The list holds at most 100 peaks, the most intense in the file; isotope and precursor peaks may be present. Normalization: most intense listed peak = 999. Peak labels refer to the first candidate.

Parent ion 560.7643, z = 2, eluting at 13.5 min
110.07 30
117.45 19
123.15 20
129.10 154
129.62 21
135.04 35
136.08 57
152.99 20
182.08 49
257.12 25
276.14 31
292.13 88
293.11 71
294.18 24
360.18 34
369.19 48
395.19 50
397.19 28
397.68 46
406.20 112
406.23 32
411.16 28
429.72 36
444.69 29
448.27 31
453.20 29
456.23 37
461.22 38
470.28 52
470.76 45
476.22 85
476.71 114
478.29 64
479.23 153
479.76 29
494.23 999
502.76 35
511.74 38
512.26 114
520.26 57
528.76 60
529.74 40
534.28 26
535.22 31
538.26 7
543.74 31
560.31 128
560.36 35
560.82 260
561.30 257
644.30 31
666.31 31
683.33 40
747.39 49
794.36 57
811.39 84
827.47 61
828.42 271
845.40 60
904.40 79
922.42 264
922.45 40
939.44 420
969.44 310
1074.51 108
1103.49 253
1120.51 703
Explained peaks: 939.44 (b8), 922.42 (b8-17), 512.26 (b4), 406.20 (b7(2+)), 292.13 (y2-18), 811.39 (b7), 293.11 (y2-17), 845.40 (y7), 794.36 (b7-17), 136.08 (imm(Y)), 395.19 (b3-18), 747.39 (b7-64), 182.08 (y1), 397.68 (b7-17(2+)), 683.33 (b6), 461.22 (b8-18(2+)), 535.22 (y4-17), 448.27 (b4-64), 666.31 (b6-17), 276.14 (b2), 110.07 (imm(H)), 397.19 (b7-18(2+))
ID: M(ox)KHVGNQQY
Reliability: near certain, 98%
Alternative assignments: n/a
Modified residues: oxidation on M1
Molecular formula: C47H73N15O15S
Theoretical neutral mass: 1119.5131 Da
Precursor error: +0.8 ppm
Matched intensity: 26%
Bond coverage: 5 of 8
From protein: Filamin-B (FLNB, O75369)
Measured neutral mass: 1119.514 Da

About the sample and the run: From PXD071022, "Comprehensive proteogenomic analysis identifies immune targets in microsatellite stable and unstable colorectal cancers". Origin (species): Homo sapiens. Recorded for this sample: material: primary tumor tissue (colon); clinical group: colorectal adenocarcinoma; extract: HLA class I peptides (W6/32 immunoprecipitation). Which protease was used? None; the peptides were measured undigested. Mass spectrometer: Orbitrap Ascend.